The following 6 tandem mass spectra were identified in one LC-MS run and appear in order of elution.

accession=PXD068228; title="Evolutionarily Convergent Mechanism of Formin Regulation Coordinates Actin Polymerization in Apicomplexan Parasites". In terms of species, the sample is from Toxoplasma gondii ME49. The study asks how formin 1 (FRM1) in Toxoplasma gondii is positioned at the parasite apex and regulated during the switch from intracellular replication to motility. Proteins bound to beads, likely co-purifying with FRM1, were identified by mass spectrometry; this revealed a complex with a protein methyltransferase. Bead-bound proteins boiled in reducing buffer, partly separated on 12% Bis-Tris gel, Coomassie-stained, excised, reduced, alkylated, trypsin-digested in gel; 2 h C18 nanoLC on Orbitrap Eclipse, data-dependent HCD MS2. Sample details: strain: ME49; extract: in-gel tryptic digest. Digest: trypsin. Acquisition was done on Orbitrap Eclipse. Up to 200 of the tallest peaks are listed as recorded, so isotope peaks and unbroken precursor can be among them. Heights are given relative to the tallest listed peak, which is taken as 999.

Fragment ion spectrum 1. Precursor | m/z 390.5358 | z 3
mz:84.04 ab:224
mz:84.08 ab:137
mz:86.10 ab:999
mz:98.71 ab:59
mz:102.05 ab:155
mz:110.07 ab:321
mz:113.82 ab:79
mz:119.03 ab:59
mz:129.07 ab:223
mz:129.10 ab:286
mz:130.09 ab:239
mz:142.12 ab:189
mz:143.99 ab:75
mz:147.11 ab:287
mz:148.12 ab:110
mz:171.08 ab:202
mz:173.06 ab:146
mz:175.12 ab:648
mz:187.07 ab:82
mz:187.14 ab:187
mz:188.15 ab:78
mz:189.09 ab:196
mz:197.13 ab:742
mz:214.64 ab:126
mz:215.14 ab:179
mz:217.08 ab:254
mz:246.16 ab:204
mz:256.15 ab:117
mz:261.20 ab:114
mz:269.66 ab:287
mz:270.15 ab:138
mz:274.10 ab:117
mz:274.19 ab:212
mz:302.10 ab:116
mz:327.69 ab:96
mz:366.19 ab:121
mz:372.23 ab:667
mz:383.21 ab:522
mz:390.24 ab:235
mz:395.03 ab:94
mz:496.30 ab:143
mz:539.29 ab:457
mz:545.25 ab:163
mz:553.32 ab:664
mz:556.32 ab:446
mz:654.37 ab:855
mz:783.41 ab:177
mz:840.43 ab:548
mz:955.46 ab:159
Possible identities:
1. ITDGETGLHAR: 99%
Theoretical neutral mass: 1168.5836 Da; Precursor error: +1.6 ppm; Share of listed intensity explained: 61%; Bond coverage: 9 of 10; Source protein: diacylglycerol kinase (ATP) (TGME49_259830, A0A125YS22); Organism: Toxoplasma gondii; Neutral mass: 1168.586 Da
Marked peaks:
- imm(L/I), 86.10
- y6+, 654.37
- b2-H2O+, 197.13
- y5+, 553.32
- y1+, 175.12
- y8+, 840.43
- y3+, 383.21
- imm(H), 110.07
- internal-TD, 217.08
- imm(E-H2O), 84.04
- y2+, 246.16
- internal-TD-CO, 189.09
- a2+, 187.14
- b2+, 215.14
- y7+, 783.41
- y9+, 955.46
- imm(E), 102.05
- internal-DG, 173.06
- y4+, 496.30
- y3-NH3+, 366.19
- internal-TDG, 274.10
- internal-DGE, 302.10
- y6++, 327.69
- internal-GE, 187.07

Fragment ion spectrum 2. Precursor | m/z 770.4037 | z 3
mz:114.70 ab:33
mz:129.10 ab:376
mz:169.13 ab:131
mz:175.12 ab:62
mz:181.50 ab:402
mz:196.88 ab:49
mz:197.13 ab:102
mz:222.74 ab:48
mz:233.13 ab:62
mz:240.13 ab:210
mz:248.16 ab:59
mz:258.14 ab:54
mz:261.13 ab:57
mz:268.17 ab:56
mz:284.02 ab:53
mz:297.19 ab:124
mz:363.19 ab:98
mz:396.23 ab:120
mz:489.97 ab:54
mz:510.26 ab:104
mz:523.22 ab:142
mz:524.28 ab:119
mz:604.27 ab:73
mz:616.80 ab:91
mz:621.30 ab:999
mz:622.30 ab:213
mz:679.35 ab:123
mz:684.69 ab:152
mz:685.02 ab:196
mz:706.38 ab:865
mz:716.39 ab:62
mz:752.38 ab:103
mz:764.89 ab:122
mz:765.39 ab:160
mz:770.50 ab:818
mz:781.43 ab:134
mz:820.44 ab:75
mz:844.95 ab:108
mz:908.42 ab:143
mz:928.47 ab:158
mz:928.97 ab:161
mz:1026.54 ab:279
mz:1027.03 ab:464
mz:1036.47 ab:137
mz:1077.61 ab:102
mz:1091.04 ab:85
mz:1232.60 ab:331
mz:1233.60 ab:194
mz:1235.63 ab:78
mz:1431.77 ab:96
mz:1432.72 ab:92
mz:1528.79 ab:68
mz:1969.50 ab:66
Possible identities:
1. KEPVAQQPAKPVQATDPGYER: 90%
Theoretical neutral mass: 2308.1812 Da; Precursor error: +3.5 ppm; Share of listed intensity explained: 58%; Bond coverage: 9 of 20; Source protein: Replication factor C subunit 1 (TGME49_235170, S8GEA3); Organism: Toxoplasma gondii; Neutral mass: 2308.189 Da
Marked peaks:
- y5+, 621.30
- y19++ isotope, 1027.03
- y11+, 1232.60
- y19++, 1026.54
- y5+ isotope, 622.30
- b2-H2O+, 240.13
- y19+++ isotope, 685.02
- y11+ isotope, 1233.60
- y17++ isotope, 928.97
- y14++ isotope, 765.39
- y17++, 928.47
- y19+++, 684.69
- y8+, 908.42
- y9+, 1036.47
- b7+, 781.43
- internal-PV-CO, 169.13
- internal-PAK, 297.19
- y14++, 764.89
- internal-PVAQ, 396.23
- internal-PVAQQ, 524.28
- b16++, 844.95
- internal-PV, 197.13
- b10+, 1077.61
- y11++, 616.80
- y20++, 1091.04
- y5-NH3+, 604.27
- y14+, 1528.79
- y1+, 175.12
- internal-PVA, 268.17
- b2+, 258.14

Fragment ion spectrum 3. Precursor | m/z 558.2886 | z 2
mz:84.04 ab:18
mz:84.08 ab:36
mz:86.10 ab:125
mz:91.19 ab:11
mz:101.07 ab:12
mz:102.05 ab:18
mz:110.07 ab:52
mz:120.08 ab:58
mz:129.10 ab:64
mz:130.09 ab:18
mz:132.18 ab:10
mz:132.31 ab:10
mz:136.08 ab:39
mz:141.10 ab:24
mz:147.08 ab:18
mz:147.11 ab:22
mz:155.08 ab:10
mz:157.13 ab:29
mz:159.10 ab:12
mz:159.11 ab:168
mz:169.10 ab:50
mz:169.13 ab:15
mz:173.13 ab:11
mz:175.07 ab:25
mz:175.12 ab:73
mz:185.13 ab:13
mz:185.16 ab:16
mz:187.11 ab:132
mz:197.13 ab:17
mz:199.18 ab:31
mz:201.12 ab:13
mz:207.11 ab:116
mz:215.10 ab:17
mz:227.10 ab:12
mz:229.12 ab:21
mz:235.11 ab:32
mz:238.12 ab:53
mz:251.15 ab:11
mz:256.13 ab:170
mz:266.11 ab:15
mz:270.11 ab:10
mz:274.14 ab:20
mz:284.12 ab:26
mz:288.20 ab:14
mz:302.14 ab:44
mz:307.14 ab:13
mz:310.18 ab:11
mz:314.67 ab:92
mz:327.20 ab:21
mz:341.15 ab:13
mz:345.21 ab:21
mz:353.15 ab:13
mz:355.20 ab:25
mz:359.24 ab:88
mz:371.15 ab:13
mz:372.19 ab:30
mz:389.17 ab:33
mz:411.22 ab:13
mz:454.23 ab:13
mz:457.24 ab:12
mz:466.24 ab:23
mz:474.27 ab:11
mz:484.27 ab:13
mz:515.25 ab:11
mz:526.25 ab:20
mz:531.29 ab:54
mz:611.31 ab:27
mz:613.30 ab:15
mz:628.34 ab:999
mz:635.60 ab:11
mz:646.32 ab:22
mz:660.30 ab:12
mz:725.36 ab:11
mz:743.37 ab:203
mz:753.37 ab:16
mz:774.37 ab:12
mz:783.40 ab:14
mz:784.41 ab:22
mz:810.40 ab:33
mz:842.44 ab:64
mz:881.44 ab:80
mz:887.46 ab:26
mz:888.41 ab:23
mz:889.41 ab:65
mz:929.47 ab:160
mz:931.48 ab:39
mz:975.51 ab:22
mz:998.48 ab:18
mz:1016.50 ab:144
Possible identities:
1. VSSVDPGDALR: 99%
Theoretical neutral mass: 1114.5619 Da; Precursor error: +0.7 ppm; Share of listed intensity explained: 69%; Bond coverage: 10 of 10; Source protein: Cyclic nucleotide-binding domain-containing protein (TGME49_219070, S8EN17); Organism: Toxoplasma gondii; Neutral mass: 1114.563 Da
Marked peaks:
- y6+, 628.34
- y7+, 743.37
- b3-H2O+, 256.13
- a2+, 159.11
- y9+, 929.47
- y10+, 1016.50
- b2+, 187.11
- imm(L/I), 86.10
- y6++, 314.67
- y3+, 359.24
- y1+, 175.12
- y8+, 842.44
- y5+, 531.29
- b2-H2O+, 169.10
- internal-SVD, 302.14
- internal-SSVD, 389.17
- y7++, 372.19
- internal-AL-CO, 157.13
- y6-NH3+, 611.31
- internal-SVD-H2O, 284.12
- b4-H2O+, 355.20
- internal-SS, 175.07
- b3+, 274.14
- internal-SS-CO, 147.08
- y10-H2O+, 998.48
- internal-VD, 215.10
- y2+, 288.20
- internal-AL, 185.13
- internal-PGDAL, 454.23
- internal-PGDA, 341.15
- y4-NH3+, 457.24
- y4+, 474.27
- y7-H2O+, 725.36
- internal-DPG, 270.11
- internal-PG, 155.08

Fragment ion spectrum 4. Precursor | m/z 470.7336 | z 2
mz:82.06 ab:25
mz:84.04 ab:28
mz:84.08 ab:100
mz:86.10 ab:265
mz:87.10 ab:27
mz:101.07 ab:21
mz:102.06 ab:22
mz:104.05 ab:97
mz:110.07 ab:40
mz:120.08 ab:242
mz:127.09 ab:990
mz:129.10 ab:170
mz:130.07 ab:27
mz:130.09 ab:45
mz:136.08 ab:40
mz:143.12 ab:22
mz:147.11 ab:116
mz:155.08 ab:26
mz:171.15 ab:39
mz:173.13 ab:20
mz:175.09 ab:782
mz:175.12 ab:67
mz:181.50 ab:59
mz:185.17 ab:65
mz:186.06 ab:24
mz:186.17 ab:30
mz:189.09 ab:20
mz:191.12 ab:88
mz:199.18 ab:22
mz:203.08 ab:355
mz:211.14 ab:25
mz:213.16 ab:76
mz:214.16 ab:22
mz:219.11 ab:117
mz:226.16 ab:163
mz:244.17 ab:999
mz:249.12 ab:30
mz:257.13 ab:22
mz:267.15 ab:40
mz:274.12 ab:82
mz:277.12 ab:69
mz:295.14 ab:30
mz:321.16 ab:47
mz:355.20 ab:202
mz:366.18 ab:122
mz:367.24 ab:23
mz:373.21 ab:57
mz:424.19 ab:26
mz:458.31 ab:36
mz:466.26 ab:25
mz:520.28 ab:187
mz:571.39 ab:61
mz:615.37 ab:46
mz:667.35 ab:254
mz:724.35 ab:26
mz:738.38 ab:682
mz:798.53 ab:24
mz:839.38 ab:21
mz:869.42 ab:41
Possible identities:
1. AMAFFEPK: 99%
Theoretical neutral mass: 939.4524 Da; Precursor error: +0.2 ppm; Share of listed intensity explained: 69%; Bond coverage: 7 of 7; Source protein: Immune mapped protein 2 N-terminal domain-containing protein (TGME49_276930, A0A125YPT5); Organism: Toxoplasma gondii; Neutral mass: 939.453 Da
Marked peaks:
- y2+, 244.17
- a2+, 175.09
- y6+, 738.38
- b2+, 203.08
- y5+, 667.35
- imm(F), 120.08
- y3-H2O+, 355.20
- y4+, 520.28
- y1-H2O+, 129.10
- y2-H2O+, 226.16
- internal-AFF, 366.18
- internal-AF, 219.11
- y1+, 147.11
- imm(K-NH3), 84.08
- imm(M), 104.05
- internal-AF-CO, 191.12
- b3+, 274.12
- internal-FE, 277.12
- y3+, 373.21
- y1-NH3+, 130.09
- y7+, 869.42
- internal-FF-CO, 267.15
- internal-FE-CO, 249.12
- internal-FF, 295.14
- imm(E-H2O), 84.04
- internal-FFE, 424.19
- imm(E), 102.06

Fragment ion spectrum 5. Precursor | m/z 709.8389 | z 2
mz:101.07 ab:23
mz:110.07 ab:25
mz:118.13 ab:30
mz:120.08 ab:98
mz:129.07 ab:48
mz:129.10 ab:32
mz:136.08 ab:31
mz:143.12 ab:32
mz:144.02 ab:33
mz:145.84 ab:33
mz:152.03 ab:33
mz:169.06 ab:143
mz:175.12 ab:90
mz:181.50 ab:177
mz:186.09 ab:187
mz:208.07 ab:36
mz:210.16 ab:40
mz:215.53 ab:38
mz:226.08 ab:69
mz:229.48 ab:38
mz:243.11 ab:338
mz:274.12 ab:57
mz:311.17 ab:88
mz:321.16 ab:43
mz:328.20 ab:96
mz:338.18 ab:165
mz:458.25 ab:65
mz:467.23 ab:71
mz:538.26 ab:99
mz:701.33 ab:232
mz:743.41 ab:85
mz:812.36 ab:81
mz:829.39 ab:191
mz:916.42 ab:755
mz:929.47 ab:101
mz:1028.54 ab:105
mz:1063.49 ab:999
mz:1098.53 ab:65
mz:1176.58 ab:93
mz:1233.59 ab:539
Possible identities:
1. GQGLFSQYAEYR: 99%
Theoretical neutral mass: 1417.6626 Da; Precursor error: +0.4 ppm; Share of listed intensity explained: 77%; Bond coverage: 10 of 11; Source protein: Transmembrane protein (TGME49_258870, S8F787); Organism: Toxoplasma gondii; Neutral mass: 1417.663 Da
Marked peaks:
- y8+, 1063.49
- y7+, 916.42
- y10+, 1233.59
- b3+, 243.11
- y5+, 701.33
- y6+, 829.39
- b2+, 186.09
- y2+, 338.18
- b2-NH3+, 169.06
- y4+, 538.26
- imm(F), 120.08
- y9+, 1176.58
- y1+, 175.12
- y6-NH3+, 812.36
- y3+, 467.23
- b3-NH3+, 226.08
- y2-NH3+, 321.16
- imm(Y), 136.08
- imm(Q), 101.07

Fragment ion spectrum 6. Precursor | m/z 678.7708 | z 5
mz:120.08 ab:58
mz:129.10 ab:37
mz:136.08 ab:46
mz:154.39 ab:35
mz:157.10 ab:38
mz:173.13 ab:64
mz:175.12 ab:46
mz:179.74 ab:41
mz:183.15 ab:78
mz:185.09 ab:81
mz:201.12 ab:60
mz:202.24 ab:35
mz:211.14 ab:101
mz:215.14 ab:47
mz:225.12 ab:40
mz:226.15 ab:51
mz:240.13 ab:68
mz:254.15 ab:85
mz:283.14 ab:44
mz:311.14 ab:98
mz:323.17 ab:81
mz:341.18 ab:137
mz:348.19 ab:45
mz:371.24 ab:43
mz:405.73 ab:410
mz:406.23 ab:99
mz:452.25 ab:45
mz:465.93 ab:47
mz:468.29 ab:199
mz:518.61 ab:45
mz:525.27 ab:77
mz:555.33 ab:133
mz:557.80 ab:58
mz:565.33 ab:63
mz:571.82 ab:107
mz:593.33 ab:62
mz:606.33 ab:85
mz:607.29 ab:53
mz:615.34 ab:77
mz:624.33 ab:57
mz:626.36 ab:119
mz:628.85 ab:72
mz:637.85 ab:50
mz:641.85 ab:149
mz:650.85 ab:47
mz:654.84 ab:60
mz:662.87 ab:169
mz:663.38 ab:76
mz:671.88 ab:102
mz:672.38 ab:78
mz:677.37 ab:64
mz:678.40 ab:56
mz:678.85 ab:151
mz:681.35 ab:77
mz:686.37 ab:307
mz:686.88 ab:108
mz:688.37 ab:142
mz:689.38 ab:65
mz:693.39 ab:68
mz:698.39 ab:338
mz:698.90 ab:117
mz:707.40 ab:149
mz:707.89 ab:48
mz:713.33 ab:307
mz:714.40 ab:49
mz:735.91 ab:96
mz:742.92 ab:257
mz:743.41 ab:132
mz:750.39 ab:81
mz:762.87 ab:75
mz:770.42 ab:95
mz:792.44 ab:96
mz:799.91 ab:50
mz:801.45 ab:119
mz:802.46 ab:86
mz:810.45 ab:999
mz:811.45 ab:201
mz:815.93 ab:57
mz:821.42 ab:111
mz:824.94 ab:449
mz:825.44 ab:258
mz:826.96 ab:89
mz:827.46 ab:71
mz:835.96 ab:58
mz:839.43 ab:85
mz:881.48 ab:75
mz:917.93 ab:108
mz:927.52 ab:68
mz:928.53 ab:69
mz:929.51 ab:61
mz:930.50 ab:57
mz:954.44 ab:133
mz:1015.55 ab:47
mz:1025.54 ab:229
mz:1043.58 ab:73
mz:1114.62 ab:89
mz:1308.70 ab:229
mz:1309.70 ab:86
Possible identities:
1. LPPASVIAHQLGASAAVSAPGVSPSVGSAPSASPPVR: 99%
Theoretical neutral mass: 3388.8103 Da; Precursor error: +2.2 ppm; Share of listed intensity explained: 58%; Bond coverage: 18 of 36; Source protein: Uncharacterized protein (TGME49_240060, A0A125YYK6); Organism: Toxoplasma gondii; Neutral mass: 3388.818 Da
Marked peaks:
- y8+, 810.45
- y18++, 824.94
- y8++, 405.73
- b15-H2O++, 698.39
- y18++ isotope, 825.44
- b16++, 742.92
- y11+, 1025.54
- y14+, 1308.70
- y8+ isotope, 811.45
- y4+, 468.29
- b14-H2O++, 662.87
- b15++, 707.40
- internal-PGVS, 341.18
- y5+, 555.33
- b16++ isotope, 743.41
- y6+, 626.36
- b15-H2O++ isotope, 698.90
- b14++, 671.88
- b2+, 211.14
- y8++ isotope, 406.23
- b17++, 792.44
- b18-H2O++, 826.96
- y14+ isotope, 1309.70
- y13++, 606.33
- internal-PGV, 254.15
- internal-SP, 185.09
- a2+, 183.15
- b14++ isotope, 672.38
- internal-PGVSPS, 525.27
- y9+, 881.48
- b18-H2O++ isotope, 827.46
- b6+, 565.33
- y14++, 654.84
- b18++, 835.96
- y18-H2O++, 815.93
- y23-H2O++, 1015.55
- y1+, 175.12
- internal-PPASV, 452.25
- y7-H2O++, 348.19
- y3+, 371.24
- internal-GV, 157.10
- internal-GV-CO, 129.10